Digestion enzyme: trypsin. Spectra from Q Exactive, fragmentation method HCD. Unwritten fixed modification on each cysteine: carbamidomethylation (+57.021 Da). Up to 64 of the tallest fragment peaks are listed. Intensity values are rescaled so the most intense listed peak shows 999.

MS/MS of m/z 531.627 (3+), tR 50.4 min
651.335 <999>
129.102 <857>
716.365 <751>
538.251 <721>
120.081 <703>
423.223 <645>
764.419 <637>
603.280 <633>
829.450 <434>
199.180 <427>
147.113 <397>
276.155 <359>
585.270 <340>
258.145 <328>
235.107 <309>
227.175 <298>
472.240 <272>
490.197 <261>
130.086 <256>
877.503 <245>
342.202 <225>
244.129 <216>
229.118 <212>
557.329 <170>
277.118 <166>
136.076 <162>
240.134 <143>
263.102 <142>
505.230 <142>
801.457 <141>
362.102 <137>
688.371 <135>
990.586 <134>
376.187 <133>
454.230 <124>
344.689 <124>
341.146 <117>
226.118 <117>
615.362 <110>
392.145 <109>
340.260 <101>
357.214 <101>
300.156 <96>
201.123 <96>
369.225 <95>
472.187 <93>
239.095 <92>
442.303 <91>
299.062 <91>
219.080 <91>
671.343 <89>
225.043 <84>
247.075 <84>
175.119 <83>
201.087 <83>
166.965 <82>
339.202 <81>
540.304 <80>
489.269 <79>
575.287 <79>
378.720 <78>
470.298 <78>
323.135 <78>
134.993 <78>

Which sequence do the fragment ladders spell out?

Charge 3+ and m/z 531.627 put the neutral mass of the precursor at 1591.859 Da.

The y ions, taken from the C-terminus, build up from water plus a proton (19.018):
y1 147.113: +128.095 = K
y2 276.155: +129.042 = E
y3 423.223: +147.068 = F
y4 538.251: +115.028 = D
y5 651.335: +113.084 = L/I
y6 764.419: +113.084 = L/I
y7 877.503: +113.084 = L/I
y8 990.586: +113.083 = L/I
End of the y ladder to MH+: 602.28 = a stretch that the mass alone does not identify

b fragments, read from the N-terminus, starting with one proton (1.007):
b2 247.075: +246.068 = perhaps D + M (order unknown)
b3 362.102: +115.027 = D
b4 490.197: +128.095 = K
b5 603.280: +113.083 = L/I
b6 716.365: +113.085 = L/I
b7 829.450: +113.085 = L/I

From these steps alone: (246.068 Da)DKLLLLLDFEK. Read L as L or I.

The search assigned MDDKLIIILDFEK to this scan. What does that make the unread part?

MD weighs 246.067, for the gap of 246.068.
Its calculated mass is 1591.853 Da, and the precursor gives 1591.859.

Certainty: almost certain, 99%
Annotated peaks: 120.081: F immonium | 129.102: y1-H2O | 130.086: y1-NH3 | 147.113: y1 | 199.180: int(LI-CO) | 201.123: int(LD-CO) | 219.080: a2 | 227.175: int(LI) | 229.118: int(LD) | 235.107: int(DF-CO) | 244.129: int(DK) | 247.075: b2 | 258.145: y2-H2O | 263.102: int(DF) | 276.155: y2 | 277.118: int(FE) | 340.260: int(LII) | 342.202: int(ILD) | 357.214: int(DKL) | 362.102: b3 | 376.187: int(LDF) | 392.145: int(DFE) | 423.223: y3 | 470.298: int(DKLI) | 472.187: b4-H2O | 472.240: int(DDKL) | 489.269: int(ILDF) | 490.197: b4 | 505.230: int(LDFE) | 538.251: y4 | 575.287: a5 | 585.270: b5-H2O | 603.280: b5 | 651.335: y5 | 688.371: a6 | 716.365: b6 | 764.419: y6 | 801.457: a7 | 829.450: b7 | 877.503: y7 | 990.586: y8